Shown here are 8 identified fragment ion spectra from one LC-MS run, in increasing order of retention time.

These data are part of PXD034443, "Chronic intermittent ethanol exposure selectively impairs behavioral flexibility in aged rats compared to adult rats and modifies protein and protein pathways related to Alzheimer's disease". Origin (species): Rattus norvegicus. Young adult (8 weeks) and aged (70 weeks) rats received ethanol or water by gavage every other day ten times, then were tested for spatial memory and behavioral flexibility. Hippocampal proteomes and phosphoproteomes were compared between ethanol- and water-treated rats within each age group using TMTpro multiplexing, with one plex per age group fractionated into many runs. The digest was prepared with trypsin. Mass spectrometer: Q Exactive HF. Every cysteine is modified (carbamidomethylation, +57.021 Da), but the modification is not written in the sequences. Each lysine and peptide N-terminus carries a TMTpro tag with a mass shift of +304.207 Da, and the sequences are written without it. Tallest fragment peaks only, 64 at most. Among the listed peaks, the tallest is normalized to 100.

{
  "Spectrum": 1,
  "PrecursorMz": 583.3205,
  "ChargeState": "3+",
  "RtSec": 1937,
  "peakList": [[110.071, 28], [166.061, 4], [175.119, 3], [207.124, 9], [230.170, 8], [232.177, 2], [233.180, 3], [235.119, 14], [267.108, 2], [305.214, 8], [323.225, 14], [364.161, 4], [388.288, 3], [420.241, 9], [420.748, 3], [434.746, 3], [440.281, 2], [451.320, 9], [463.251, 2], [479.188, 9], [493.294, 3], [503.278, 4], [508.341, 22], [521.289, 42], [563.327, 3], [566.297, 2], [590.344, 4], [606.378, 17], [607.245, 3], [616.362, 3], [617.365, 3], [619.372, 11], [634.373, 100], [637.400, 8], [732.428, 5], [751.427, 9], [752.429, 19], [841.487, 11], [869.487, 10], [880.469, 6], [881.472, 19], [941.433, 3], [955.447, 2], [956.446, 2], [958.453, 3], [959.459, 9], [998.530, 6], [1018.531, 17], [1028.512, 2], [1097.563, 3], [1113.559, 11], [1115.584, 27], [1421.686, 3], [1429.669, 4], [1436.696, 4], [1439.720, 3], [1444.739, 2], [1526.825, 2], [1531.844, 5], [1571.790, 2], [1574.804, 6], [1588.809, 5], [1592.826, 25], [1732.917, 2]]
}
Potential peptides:
1) DTLPHEDQGK (confidence 0.99)
Formula: C63[13C]14H124N16[15N]4O25
Theoretical neutral mass: 1746.9398 Da
Intensity explained: 54%
Peaks accounted for: 634.373 b3, 521.289 b2, 110.071 Imm-H, 508.341 y2, 606.378 a3, 235.119 internal PH, 619.372 y3-NH3, 420.241 b1, 751.427 y4, 451.320 y1, 479.188 internal PHED, 207.124 internal PH-CO, 305.214 whole tag, 880.469 y5, 503.278 b2-H2O, 364.161 internal PHE, 493.294 a2, 1097.563 y7-NH3, 616.362 b3-H2O, 607.245 internal PHEDQ, 434.746 b5++, 267.108 internal HE

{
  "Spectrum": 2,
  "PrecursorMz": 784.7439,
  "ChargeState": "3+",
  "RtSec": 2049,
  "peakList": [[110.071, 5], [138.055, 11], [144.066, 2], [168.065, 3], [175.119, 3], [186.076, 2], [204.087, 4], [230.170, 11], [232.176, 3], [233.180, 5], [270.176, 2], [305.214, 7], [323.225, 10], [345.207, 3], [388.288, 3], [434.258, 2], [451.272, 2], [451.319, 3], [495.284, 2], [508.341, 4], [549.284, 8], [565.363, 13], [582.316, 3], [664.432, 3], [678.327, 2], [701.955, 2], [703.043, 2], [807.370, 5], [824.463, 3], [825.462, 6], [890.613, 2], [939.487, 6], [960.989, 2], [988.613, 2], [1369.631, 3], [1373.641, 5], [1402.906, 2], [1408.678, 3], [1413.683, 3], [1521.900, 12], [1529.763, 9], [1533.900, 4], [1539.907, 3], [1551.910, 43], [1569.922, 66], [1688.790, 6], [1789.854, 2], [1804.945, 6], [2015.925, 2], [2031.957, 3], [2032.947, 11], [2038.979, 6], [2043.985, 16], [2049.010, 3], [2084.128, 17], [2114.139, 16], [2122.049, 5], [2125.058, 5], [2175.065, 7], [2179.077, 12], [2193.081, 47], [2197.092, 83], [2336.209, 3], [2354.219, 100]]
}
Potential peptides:
1) EDEESSKDCVGGK (confidence 0.90)
Formula: C79[13C]21H165N19[15N]6O36S
Theoretical neutral mass: 2351.2096 Da
Intensity explained: 9%
Peaks accounted for: 565.363 y3, 549.284 b2, 305.214 whole tag, 939.487 y6, 1688.790 b9, 807.370 b4, 508.341 y2, 451.319 y1, 824.463 y5, 664.432 y4, 678.327 b3, 434.258 b1

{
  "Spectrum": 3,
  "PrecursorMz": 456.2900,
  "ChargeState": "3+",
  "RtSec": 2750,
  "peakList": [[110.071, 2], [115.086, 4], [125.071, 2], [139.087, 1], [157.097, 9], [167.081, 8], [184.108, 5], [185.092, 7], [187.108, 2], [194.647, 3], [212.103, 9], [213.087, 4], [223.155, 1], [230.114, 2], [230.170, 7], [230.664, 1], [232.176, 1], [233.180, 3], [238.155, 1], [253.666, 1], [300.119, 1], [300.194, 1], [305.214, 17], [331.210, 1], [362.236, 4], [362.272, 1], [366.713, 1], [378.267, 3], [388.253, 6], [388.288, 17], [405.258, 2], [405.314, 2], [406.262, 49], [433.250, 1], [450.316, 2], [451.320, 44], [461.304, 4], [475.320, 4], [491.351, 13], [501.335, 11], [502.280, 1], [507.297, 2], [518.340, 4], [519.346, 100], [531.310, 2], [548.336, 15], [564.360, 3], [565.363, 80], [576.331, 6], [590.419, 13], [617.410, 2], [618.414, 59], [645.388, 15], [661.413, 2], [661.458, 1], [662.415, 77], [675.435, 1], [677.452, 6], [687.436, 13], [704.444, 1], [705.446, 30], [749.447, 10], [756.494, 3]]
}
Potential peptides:
1) TLVSPNK (confidence 0.99)
Formula: C49[13C]14H109N11[15N]4O17
Theoretical neutral mass: 1365.8477 Da
Intensity explained: 85%
Peaks accounted for: 519.346 b2, 565.363 y2, 662.415 y3, 618.414 b3, 406.262 b1, 451.320 y1, 705.446 b4, 305.214 whole tag, 645.388 y3-NH3, 548.336 y2-NH3, 590.419 a3, 687.436 b4-H2O, 491.351 a2, 501.335 b2-H2O, 749.447 y4, 157.097 internal SP-CO, 212.103 internal PN, 167.081 internal SP-H2O, 185.092 internal SP, 677.452 a4, 184.108 internal PN-CO, 378.267 a1, 187.108 internal VS, 366.713 y4-NH3++

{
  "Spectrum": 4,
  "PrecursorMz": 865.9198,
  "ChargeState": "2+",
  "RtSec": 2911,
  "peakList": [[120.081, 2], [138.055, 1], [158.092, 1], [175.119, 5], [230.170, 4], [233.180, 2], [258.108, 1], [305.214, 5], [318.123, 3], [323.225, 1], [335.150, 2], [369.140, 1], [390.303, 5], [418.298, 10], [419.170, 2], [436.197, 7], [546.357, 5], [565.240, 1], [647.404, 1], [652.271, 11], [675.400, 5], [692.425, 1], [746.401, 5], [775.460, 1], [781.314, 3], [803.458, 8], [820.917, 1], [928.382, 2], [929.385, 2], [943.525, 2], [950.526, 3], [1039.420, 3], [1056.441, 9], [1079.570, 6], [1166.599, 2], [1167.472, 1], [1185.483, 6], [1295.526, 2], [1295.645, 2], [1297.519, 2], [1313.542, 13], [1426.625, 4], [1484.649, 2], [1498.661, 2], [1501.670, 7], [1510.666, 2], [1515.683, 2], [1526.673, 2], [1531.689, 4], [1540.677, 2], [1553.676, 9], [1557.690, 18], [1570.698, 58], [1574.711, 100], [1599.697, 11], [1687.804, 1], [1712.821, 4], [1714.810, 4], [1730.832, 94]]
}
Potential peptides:
1) LQEQFESETCR (confidence 0.99)
Formula: C66[13C]7H116N18[15N]2O26S
Theoretical neutral mass: 1729.8266 Da
Intensity explained: 47%
Peaks accounted for: 1730.832 parent, 1313.542 y10, 652.271 y5, 418.298 b1, 1056.441 y8, 803.458 b4, 436.197 y3, 1185.483 y9, 1079.570 b6, 675.400 b3, 175.119 y1, 305.214 whole tag, 390.303 a1, 546.357 b2, 950.526 b5, 1039.420 y8-NH3, 318.123 y2-NH3, 781.314 y6, 929.385 y7 iso1, 1295.645 b8, 1295.526 y10-H2O, 419.170 y3-NH3, 928.382 y7, 1166.599 b7, 120.081 Imm-F, 335.150 y2, 565.240 y4, 158.092 y1-NH3, 1167.472 y9-H2O, 775.460 a4, 647.404 a3

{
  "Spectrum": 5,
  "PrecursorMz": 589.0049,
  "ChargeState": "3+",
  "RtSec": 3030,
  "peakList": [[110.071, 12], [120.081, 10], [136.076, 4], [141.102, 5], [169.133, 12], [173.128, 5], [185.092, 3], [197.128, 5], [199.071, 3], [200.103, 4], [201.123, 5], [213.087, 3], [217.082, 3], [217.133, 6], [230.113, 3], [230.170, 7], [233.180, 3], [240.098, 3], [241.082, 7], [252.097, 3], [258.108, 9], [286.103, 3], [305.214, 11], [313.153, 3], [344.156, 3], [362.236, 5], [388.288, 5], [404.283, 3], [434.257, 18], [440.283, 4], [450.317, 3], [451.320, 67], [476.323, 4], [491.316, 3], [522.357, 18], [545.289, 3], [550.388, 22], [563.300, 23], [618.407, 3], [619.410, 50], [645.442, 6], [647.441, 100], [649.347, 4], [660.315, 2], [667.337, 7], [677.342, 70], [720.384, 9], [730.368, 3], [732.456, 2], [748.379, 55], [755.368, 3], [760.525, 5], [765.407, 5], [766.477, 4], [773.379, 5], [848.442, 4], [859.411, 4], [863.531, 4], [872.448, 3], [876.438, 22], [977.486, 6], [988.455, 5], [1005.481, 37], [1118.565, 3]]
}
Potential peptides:
1) EENAQELPVK (confidence 0.99)
Formula: C65[13C]14H131N15[15N]4O25
Theoretical neutral mass: 1763.9915 Da
Intensity explained: 69%
Peaks accounted for: 647.441 y3, 677.342 b3, 451.320 y1, 748.379 b4, 1005.481 b6, 563.300 b2, 550.388 y2, 876.438 b5, 434.257 b1, 169.133 internal PV-CO, 305.214 whole tag, 720.384 a4, 258.108 internal QE, 977.486 a6, 197.128 internal PV, 988.455 b6-NH3, 760.525 y4, 200.103 internal AQ, 649.347 a3, 848.442 a5, 859.411 b5-NH3, 240.098 internal QE-H2O, 545.289 b2-H2O, 1118.565 b7, 230.113 internal QE-CO, 730.368 b4-H2O, 660.315 b3-NH3

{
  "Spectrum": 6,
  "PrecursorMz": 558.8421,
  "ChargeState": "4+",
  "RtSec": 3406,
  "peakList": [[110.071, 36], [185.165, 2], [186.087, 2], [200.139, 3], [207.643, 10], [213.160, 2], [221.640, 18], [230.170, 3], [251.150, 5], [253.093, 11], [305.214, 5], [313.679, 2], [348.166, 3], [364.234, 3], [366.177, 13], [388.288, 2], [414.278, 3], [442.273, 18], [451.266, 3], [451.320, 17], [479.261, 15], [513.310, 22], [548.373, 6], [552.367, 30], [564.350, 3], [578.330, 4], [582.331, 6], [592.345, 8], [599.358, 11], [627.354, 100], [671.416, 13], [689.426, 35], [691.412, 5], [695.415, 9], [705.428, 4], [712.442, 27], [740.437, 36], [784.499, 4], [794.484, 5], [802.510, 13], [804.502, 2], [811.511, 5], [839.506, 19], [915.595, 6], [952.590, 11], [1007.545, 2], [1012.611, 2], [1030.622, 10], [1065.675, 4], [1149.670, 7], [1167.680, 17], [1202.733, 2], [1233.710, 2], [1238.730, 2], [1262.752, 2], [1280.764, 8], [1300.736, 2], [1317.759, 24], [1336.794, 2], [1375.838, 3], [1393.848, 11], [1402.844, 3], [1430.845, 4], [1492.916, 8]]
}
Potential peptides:
1) HANIVLLHDIIHTK (confidence 0.99)
Formula: C90[13C]14H172N24[15N]4O25
Theoretical neutral mass: 2231.3400 Da
Intensity explained: 88%
Peaks accounted for: 627.354 b3, 740.437 b4, 110.071 Imm-H, 689.426 y3, 552.367 y2, 712.442 a4, 1317.759 b9, 513.310 b2, 839.506 b5, 221.640 b1++, 442.273 b1, 1167.680 y7, 451.320 y1, 479.261 internal LLHD, 671.416 y3-H2O, 366.177 internal LHD, 802.510 y4, 952.590 b6, 253.093 internal HD, 599.358 a3, 1393.848 y9, 1030.622 y6, 1280.764 y8, 1492.916 y10, 1149.670 y7-H2O, 915.595 y5, 305.214 whole tag, 251.150 internal LH, 811.511 a5, 1065.675 b7, 1430.845 b10, 784.499 y4-H2O, 414.278 a1, 364.234 internal LLH, 1375.838 y9-H2O, 1402.844 a10, 1012.611 y6-H2O, 213.160 internal IV, 186.087 internal AN, 1202.733 b8, 185.165 internal IV-CO, 1300.736 b9-NH3, 1262.752 y8-H2O

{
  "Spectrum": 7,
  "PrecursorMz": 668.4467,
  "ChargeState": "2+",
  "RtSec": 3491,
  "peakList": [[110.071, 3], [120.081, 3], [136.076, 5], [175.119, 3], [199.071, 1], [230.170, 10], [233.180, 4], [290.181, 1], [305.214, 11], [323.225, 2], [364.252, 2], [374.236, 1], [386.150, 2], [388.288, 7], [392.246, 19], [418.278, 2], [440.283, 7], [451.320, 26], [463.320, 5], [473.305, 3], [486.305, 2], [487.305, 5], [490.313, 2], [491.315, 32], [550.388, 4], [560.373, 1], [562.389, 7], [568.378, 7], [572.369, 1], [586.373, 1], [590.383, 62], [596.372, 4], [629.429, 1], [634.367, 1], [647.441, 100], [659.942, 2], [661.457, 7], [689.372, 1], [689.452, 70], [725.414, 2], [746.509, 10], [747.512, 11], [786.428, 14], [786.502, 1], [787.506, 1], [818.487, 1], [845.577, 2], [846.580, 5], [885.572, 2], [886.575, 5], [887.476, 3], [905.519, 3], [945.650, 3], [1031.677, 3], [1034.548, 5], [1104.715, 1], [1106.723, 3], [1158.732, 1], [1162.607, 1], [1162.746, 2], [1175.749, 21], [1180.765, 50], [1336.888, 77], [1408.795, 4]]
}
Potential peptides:
1) SVVVPVK (confidence 0.99)
Formula: C50[13C]14H112N10[15N]4O15
Theoretical neutral mass: 1334.8783 Da
Intensity explained: 55%
Peaks accounted for: 647.441 y3, 689.452 b4, 590.383 b3, 491.315 b2, 451.320 y1, 392.246 b1, 305.214 whole tag, 746.509 y4, 661.457 a4, 562.389 a3, 463.320 a2, 550.388 y2, 473.305 b2-H2O, 364.252 a1, 885.572 b6, 845.577 y5, 786.502 b5, 572.369 b3-H2O, 629.429 y3-H2O

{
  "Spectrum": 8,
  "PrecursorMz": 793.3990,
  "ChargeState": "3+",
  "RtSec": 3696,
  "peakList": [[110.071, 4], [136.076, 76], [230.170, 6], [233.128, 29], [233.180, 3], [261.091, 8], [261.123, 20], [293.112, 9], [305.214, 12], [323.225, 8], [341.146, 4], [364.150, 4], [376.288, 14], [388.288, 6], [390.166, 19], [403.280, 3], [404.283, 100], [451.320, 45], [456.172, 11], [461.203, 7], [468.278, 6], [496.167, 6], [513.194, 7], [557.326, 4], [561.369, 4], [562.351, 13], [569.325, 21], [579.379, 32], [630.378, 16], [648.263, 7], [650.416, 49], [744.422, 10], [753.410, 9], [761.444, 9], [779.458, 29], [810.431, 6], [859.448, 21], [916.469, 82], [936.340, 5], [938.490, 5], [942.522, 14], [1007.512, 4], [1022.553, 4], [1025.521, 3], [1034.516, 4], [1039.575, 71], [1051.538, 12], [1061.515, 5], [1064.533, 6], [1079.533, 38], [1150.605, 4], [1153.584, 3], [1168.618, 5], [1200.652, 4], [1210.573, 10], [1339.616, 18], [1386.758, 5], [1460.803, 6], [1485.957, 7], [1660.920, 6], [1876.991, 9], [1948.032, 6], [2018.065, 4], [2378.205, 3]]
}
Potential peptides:
1) VPENDGYMEPYEAQK (confidence 0.99)
Formula: C93[13C]14H162N20[15N]4O34S
Theoretical neutral mass: 2377.1757 Da
Intensity explained: 83%
Peaks accounted for: 404.283 b1, 916.469 b6, 136.076 Imm-Y, 1039.575 y6, 650.416 y3, 451.320 y1, 1079.533 b7, 579.379 y2, 233.128 internal PY-CO, 779.458 y4, 859.448 b5, 261.123 internal PY, 390.166 internal EPY, 1339.616 b9, 630.378 b3, 376.288 a1, 942.522 y5, 562.351 y2-NH3, 1051.538 a7, 305.214 whole tag, 456.172 internal PEND, 744.422 b4, 1210.573 b8, 293.112 internal YE, 761.444 y4-H2O, 261.091 internal ME, 513.194 internal PENDG, 461.203 internal PYEA, 1061.515 b7-H2O, 1168.618 y7, 561.369 y2-H2O, 1022.553 y6-NH3, 341.146 internal PEN, 364.150 internal YEA, 1150.605 y7-H2O